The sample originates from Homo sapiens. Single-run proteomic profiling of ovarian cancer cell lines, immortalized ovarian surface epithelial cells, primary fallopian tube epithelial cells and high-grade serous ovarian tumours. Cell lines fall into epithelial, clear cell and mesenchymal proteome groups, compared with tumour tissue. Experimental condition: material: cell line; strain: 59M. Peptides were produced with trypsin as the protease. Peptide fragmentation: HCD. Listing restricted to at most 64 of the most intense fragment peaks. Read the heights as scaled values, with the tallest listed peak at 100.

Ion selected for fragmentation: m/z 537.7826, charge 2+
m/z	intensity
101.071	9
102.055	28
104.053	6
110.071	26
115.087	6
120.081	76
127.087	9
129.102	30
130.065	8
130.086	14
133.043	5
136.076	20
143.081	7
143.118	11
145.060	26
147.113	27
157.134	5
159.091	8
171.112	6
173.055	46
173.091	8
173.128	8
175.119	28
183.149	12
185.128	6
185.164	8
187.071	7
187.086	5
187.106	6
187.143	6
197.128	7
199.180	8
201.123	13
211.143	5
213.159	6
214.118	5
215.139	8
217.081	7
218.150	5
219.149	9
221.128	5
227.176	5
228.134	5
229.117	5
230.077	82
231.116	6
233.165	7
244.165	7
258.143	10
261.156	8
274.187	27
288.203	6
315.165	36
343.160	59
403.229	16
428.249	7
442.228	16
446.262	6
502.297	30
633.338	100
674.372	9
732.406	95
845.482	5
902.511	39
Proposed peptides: {"[Carbamyl]-EGLVMVEVR": "confident"}
PTMs: carbamylation on the N-terminus
Calculated monoisotopic mass: 1073.5539 Da
Bonds covered: 8 of 8
Source protein: Staphylococcal nuclease domain-containing protein 1 (SND1, Q7KZF4)
Residues: 858-866
Protein's organism: Homo sapiens
Order not fixed by the main ion series: none
Peak identities:
101.071	9	?
102.055	28	imm. E
104.053	6	imm. M
110.071	26	?
115.087	6	?
120.081	76	?
127.087	9	?
129.102	30	?
130.065	8	?
130.086	14	?
133.043	5	?
136.076	20	?
143.081	7	?
143.118	11	internal GL-CO
145.060	26	a1
147.113	27	?
157.134	5	?
159.091	8	?
171.112	6	internal GL
173.055	46	b1
173.091	8	?
173.128	8	?
175.119	28	y1
183.149	12	?
185.128	6	?
185.164	8	internal LV-CO
187.071	7	?
187.086	5	?
187.106	6	?
187.143	6	?
197.128	7	?
199.180	8	?
201.123	13	internal VE-CO
211.143	5	?
213.159	6	internal LV
214.118	5	?
215.139	8	?
217.081	7	?
218.150	5	?
219.149	9	?
221.128	5	?
227.176	5	?
228.134	5	?
229.117	5	internal VE
230.077	82	b2
231.116	6	internal VM
233.165	7	?
244.165	7	?
258.143	10	?
261.156	8	?
274.187	27	y2
288.203	6	?
315.165	36	a3
343.160	59	b3
403.229	16	y3
428.249	7	?
442.228	16	b4
446.262	6	?
502.297	30	y4
633.338	100	y5
674.372	9	?
732.406	95	y6
845.482	5	y7
902.511	39	y8